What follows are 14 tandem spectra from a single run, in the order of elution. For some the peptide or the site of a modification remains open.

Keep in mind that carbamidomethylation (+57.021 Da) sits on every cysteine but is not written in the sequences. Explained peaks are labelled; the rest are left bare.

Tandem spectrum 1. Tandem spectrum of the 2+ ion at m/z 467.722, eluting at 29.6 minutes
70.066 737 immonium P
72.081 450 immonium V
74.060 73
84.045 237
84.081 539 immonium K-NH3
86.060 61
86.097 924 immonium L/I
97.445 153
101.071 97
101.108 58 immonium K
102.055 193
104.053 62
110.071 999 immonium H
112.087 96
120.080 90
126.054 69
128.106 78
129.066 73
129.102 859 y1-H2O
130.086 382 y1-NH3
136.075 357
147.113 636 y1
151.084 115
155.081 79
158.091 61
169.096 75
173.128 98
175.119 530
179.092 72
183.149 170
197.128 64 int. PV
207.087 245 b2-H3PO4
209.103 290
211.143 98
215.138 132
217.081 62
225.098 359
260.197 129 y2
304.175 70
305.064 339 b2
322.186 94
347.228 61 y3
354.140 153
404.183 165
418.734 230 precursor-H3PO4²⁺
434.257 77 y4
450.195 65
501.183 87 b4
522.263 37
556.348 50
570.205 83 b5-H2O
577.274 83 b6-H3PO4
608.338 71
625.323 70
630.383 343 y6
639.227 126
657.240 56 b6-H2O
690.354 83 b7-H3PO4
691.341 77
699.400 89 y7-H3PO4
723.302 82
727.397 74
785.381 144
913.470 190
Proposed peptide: HS[Phospho]PVSSLK, probability 99%
Calculated monoisotopic mass: 933.4321 Da | Bonds covered: 5 of 7 | Observed mass: 933.429 Da | Stretches of unproven order: H1-S2, P3-V4

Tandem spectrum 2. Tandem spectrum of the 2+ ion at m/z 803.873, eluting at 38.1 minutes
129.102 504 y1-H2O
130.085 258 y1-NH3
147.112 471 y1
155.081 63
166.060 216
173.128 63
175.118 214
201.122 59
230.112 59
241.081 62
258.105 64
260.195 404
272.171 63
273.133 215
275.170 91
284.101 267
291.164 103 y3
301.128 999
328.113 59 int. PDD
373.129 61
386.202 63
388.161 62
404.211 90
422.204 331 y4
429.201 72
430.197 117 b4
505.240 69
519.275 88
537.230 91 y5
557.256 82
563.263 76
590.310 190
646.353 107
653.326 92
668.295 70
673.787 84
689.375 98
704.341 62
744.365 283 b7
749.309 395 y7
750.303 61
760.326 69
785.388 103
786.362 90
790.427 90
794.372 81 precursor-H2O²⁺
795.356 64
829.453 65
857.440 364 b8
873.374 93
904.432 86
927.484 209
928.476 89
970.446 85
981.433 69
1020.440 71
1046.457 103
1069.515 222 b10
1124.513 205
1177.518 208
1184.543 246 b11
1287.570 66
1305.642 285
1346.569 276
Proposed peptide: TRGDKGEIPDDMGSK at M+1, probability 90%
Calculated monoisotopic mass: 1604.7464 Da | Bonds covered: 7 of 14 | Observed mass: 1605.731 Da (M+1 peak) | Stretches of unproven order: T1-D4, K5-E7, P9-D10, G13-S14

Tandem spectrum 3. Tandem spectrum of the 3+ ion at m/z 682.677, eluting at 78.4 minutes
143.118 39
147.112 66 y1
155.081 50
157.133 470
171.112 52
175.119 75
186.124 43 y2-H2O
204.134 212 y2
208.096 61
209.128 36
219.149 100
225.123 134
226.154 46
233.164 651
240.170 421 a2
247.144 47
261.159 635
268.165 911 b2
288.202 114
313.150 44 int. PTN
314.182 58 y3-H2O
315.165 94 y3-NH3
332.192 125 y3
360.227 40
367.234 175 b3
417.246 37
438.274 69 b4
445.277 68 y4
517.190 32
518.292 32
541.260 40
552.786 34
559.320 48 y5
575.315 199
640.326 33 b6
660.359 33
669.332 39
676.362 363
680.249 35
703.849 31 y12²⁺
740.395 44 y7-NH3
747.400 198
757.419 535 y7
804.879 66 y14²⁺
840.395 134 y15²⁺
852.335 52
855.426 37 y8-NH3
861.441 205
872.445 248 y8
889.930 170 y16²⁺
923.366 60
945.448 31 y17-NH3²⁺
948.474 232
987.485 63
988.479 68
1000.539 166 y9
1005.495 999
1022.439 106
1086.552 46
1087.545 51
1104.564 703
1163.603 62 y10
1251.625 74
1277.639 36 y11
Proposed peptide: [Delta:H(2)C(2)]-LQVASDENYKDPTNLQGK, probability 90%
Calculated monoisotopic mass: 2045.0065 Da | Bonds covered: 14 of 17 | Observed mass: 2045.009 Da | Stretches of unproven order: L1-Q2, S5-D6, P12-T13

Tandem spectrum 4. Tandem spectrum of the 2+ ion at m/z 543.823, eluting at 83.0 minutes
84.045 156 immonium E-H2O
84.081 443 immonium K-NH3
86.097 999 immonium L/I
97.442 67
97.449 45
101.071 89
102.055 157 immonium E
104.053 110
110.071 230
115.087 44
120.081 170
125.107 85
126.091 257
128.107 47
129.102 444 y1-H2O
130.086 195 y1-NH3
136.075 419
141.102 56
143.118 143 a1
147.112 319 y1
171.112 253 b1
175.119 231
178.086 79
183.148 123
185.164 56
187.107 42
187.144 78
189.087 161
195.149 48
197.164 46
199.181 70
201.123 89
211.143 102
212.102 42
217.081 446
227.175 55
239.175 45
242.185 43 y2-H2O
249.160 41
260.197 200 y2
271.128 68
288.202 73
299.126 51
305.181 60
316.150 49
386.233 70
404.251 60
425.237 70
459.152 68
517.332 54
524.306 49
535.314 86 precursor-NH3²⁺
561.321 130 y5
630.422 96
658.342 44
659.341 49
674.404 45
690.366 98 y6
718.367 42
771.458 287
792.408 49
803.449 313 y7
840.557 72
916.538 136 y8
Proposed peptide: [Acetyl]-KLLEATELK, probability 85%; anything else, probability 15%
Calculated monoisotopic mass: 1085.6332 Da | Bonds covered: 6 of 8 | Observed mass: 1085.631 Da | Stretches of unproven order: A5-E7

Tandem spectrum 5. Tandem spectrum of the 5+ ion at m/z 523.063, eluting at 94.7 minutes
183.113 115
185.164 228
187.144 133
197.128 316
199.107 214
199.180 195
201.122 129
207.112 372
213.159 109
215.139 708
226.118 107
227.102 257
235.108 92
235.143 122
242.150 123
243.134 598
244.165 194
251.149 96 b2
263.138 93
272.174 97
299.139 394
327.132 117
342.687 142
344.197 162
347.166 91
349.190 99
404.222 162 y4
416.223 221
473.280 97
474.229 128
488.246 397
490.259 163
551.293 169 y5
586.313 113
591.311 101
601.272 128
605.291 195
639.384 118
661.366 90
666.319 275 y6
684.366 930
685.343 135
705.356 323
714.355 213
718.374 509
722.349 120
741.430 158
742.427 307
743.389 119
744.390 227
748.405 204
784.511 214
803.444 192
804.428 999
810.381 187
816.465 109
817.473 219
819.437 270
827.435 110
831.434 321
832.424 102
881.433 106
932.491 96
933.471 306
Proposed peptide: HLDGIEHTKEDVVTEQIDFSAAR at M+1, probability 55%; anything else, probability 45%
Observed mass: 2610.279 Da (M+1 peak)

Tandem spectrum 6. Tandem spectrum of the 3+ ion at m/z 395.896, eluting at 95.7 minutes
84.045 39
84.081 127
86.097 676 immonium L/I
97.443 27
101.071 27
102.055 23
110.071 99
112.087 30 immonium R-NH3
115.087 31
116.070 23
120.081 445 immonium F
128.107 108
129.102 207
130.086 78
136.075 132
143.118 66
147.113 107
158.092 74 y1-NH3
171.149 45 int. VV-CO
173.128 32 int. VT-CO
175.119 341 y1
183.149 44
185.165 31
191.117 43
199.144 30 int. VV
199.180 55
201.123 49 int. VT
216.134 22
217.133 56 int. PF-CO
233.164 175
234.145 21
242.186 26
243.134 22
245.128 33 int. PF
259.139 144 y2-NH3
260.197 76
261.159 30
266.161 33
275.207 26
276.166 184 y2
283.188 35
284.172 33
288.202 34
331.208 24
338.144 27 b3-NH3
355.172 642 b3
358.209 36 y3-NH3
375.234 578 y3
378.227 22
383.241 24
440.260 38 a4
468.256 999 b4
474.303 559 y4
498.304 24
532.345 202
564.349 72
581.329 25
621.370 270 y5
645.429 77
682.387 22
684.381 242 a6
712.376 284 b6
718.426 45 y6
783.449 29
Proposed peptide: [Delta:H(2)C(2)]-RGDLPFVVTR, probability 85%; anything else, probability 15%
Calculated monoisotopic mass: 1184.6666 Da | Bonds covered: 7 of 9 | Observed mass: 1184.666 Da | Stretches of unproven order: R1-D3

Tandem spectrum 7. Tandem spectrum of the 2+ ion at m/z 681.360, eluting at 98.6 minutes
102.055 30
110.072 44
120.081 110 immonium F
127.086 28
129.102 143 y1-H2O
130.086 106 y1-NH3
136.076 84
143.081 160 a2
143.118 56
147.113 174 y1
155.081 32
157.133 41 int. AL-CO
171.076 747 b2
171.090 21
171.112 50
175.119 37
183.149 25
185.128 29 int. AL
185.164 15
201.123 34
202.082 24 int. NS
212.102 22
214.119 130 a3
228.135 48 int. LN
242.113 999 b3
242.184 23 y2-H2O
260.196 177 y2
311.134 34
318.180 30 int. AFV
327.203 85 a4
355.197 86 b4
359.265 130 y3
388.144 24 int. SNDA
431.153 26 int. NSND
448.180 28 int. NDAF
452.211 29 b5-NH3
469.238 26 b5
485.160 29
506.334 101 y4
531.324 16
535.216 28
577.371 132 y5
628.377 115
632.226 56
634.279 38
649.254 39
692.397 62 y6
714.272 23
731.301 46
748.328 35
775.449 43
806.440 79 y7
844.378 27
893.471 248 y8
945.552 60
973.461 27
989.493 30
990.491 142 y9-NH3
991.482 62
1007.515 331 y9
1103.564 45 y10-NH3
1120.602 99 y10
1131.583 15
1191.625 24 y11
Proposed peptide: [Acetyl]-AGALNSNDAFVLK, probability 85%; anything else, probability 15%
Calculated monoisotopic mass: 1360.6987 Da | Bonds covered: 11 of 12 | Observed mass: 1360.705 Da | Stretches of unproven order: A1-G2

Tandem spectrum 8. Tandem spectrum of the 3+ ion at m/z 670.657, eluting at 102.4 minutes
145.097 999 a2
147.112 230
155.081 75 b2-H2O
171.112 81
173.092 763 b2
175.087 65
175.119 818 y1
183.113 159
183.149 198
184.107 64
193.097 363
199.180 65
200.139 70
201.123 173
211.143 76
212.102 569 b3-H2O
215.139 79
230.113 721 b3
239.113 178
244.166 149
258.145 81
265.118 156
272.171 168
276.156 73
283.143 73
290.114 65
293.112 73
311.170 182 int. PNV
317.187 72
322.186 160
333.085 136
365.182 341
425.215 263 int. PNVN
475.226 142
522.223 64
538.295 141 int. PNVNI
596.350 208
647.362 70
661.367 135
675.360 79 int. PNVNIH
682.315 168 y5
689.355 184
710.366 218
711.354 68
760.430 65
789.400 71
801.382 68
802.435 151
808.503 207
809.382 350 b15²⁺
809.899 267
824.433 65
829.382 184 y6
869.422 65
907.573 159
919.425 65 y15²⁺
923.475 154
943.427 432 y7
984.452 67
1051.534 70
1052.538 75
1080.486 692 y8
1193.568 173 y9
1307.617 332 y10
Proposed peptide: TAGYPNVNIHNFTTSW[Dioxidation]R, probability 85%; anything else, probability 15%
Calculated monoisotopic mass: 2008.9391 Da | Bonds covered: 10 of 16 | Observed mass: 2008.949 Da | Stretches of unproven order: T1-A2, Y4-V7, T13-S15

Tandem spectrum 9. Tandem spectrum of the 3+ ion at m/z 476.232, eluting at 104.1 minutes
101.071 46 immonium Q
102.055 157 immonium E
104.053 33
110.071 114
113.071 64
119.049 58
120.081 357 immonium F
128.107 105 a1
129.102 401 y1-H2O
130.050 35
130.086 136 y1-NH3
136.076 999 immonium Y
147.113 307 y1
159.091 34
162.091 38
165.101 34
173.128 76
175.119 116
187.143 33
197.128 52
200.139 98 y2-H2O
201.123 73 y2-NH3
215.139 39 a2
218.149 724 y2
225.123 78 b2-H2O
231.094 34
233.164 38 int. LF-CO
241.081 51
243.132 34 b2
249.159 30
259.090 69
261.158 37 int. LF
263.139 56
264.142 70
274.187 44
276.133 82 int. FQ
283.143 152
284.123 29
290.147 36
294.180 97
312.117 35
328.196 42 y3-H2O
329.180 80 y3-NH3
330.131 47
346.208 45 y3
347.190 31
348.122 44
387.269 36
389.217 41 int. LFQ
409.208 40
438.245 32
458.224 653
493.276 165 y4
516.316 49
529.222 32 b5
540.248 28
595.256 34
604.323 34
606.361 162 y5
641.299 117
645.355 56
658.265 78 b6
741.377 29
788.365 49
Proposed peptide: [Acetyl]-LSDGNEYLFQAK, probability 85%; anything else, probability 15%
Calculated monoisotopic mass: 1425.6776 Da | Bonds covered: 8 of 11 | Observed mass: 1425.674 Da | Stretches of unproven order: L1-S2, D3-N5

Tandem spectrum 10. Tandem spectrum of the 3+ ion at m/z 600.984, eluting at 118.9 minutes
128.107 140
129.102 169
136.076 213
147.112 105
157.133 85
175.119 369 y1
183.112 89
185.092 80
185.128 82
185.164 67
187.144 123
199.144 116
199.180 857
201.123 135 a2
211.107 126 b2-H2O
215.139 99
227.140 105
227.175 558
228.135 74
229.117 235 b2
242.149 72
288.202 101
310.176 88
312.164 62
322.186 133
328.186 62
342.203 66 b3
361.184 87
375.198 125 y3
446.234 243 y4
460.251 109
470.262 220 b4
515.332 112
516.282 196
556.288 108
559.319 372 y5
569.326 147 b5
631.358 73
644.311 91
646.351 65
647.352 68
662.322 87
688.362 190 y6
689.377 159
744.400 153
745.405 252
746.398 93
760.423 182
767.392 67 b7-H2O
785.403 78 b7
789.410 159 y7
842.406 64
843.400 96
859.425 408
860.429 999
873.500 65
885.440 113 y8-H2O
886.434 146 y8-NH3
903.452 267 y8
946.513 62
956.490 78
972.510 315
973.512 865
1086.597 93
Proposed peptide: [Delta:H(2)C(2)]-TTLQVDTLNTELAAER, probability 85%; anything else, probability 15%
Calculated monoisotopic mass: 1799.9265 Da | Bonds covered: 12 of 15 | Observed mass: 1799.930 Da | Stretches of unproven order: T1-T2, D6-T7, A14-E15

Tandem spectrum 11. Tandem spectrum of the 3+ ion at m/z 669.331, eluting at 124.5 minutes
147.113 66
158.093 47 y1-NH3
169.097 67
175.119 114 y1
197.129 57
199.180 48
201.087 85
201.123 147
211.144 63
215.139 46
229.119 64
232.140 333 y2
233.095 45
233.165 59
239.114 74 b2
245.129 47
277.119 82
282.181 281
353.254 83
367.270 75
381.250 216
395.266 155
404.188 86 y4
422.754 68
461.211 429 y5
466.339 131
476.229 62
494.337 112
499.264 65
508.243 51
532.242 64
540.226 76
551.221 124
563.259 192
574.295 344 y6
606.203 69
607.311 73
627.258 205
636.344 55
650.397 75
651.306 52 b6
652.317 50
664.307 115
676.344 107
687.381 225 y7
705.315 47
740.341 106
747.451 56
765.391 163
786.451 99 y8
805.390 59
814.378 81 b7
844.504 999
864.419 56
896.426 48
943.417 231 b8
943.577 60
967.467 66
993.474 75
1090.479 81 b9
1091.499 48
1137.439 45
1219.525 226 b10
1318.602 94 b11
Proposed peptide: THPVSEYEFEVIIGGDGR at M+1, probability 99%
Calculated monoisotopic mass: 2003.9589 Da | Bonds covered: 12 of 17 | Observed mass: 2004.971 Da (M+1 peak) | Stretches of unproven order: T1-H2, P3-E6, G15-D16

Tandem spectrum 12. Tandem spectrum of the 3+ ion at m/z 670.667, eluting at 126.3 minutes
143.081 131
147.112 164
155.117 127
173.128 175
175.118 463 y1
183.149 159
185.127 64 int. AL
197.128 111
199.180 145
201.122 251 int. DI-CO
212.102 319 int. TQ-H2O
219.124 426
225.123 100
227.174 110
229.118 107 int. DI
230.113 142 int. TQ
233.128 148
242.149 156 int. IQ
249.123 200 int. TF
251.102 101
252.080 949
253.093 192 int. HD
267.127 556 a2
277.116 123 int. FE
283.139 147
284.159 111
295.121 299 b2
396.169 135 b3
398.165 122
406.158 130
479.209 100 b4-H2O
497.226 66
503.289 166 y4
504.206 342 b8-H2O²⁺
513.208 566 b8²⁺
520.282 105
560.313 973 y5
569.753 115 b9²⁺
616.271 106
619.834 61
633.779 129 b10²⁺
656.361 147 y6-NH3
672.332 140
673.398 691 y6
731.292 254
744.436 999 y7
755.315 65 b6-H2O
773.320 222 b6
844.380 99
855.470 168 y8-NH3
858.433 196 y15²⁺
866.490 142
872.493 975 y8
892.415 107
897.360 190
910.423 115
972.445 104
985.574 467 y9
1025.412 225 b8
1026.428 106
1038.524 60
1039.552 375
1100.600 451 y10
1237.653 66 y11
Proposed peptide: [Delta:H(2)C(2)]-MHTTFEHDIQALGTQVR, probability 80%; anything else, probability 20%
Observed mass: 2008.979 Da

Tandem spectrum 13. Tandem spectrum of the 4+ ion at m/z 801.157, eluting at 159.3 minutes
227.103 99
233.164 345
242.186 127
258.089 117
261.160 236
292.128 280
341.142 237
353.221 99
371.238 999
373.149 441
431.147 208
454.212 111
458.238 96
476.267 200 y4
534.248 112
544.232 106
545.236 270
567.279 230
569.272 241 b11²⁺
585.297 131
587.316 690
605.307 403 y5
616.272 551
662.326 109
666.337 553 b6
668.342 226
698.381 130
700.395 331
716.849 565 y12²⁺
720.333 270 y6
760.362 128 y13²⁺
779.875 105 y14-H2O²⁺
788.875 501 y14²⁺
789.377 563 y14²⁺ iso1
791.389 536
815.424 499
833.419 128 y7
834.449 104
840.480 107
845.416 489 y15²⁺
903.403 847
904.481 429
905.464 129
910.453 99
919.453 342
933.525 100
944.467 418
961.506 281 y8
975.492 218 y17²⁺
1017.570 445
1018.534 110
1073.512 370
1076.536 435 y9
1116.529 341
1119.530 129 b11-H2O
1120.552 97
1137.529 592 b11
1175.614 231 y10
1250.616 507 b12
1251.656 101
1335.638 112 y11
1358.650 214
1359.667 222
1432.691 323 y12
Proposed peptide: GQMIHVPESSAILFLGSPCVDKLDELMGR at M+2, probability 99%
Calculated monoisotopic mass: 3198.5876 Da | Bonds covered: 15 of 28 | Observed mass: 3200.599 Da (M+2 peak) | Stretches of unproven order: G1-V6, P7-A11, L13-F14, L26-R29

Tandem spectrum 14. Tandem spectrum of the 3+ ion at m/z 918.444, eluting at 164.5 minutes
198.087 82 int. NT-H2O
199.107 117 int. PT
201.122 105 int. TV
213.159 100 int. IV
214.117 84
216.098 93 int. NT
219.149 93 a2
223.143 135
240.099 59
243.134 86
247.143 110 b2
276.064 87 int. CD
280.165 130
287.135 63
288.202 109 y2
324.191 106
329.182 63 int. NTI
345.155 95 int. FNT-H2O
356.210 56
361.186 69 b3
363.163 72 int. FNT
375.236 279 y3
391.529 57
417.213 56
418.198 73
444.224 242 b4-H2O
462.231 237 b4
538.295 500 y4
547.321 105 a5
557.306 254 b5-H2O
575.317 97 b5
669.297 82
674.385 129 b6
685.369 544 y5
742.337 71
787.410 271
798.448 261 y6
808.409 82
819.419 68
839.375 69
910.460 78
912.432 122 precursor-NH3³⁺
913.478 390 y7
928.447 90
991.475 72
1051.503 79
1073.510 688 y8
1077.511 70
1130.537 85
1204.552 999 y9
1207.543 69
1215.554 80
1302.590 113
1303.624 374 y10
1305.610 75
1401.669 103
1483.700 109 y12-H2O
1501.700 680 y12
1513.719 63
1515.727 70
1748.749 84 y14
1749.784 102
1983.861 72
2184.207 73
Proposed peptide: VFNTIVGSSVSCPTVMCDIFYSLR at M+1, probability 99%
Calculated monoisotopic mass: 2751.3070 Da | Bonds covered: 16 of 23 | Observed mass: 2752.310 Da (M+1 peak) | Stretches of unproven order: V1-F2, G7-V10, S11-C12, P13-T14, L23-R24

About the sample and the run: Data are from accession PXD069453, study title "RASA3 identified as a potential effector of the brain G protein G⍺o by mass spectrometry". Organism of origin: Mus musculus. Sample details: material: whole brain lysate immunoprecipitate; treatment: anti-Gαo IP, GTPγS; dose: 100 µM nucleotide; extract: gel plug in-gel tryptic digest. The protease used was trypsin. Mass spectrometer Q Exactive Plus, fragmentation HCD.